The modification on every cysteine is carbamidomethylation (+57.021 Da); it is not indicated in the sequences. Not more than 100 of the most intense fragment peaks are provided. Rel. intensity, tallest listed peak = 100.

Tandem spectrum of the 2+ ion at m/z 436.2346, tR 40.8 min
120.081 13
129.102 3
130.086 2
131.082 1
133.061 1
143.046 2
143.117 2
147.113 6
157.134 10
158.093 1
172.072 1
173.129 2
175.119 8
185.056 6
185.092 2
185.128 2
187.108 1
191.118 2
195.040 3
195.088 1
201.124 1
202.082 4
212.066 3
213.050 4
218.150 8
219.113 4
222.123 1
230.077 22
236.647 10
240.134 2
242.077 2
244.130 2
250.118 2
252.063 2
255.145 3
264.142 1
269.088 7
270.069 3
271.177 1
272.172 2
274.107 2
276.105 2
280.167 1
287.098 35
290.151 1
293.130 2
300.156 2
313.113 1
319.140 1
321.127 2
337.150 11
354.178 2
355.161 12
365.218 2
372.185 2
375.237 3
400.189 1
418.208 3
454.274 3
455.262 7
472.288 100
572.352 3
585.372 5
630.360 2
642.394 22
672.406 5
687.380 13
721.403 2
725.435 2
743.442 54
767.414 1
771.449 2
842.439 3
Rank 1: DNGLPSLR
Confidence: very strong
PTMs: none | Calculated monoisotopic mass: 870.4559 Da | Precursor mass error: -1.5 ppm | Matched intensity: 53% | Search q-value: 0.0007 | Protein match: DNA, SC001 (AO090001000186, Q2UNY1) | Residues: 98-105 | Order not shown by the fragments: D1-N2, S6-L7
Marked peaks:
158.093: y1-NH3
172.072: internal NG
173.129: internal SL-CO
175.119: y1
185.092: internal PS
201.124: internal SL
202.082: a2
212.066: b2-H2O
213.050: b2-NH3
230.077: b2
236.647: y4^2
269.088: b3-H2O
270.069: b3-NH3
271.177: y2-NH3
287.098: b3
375.237: y3
454.274: y4-H2O
455.262: y4-NH3
472.288: y4
585.372: y5
642.394: y6

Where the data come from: Organisms in this study: Lathyrus oleraceus and Aspergillus oryzae RIB40. Sample conditions: material: aqueous extract of colonized pea; time: 7 days; medium: whole yellow pea (solid-state fermentation). The sample was digested using trypsin. The instrument was Orbitrap Exploris 480.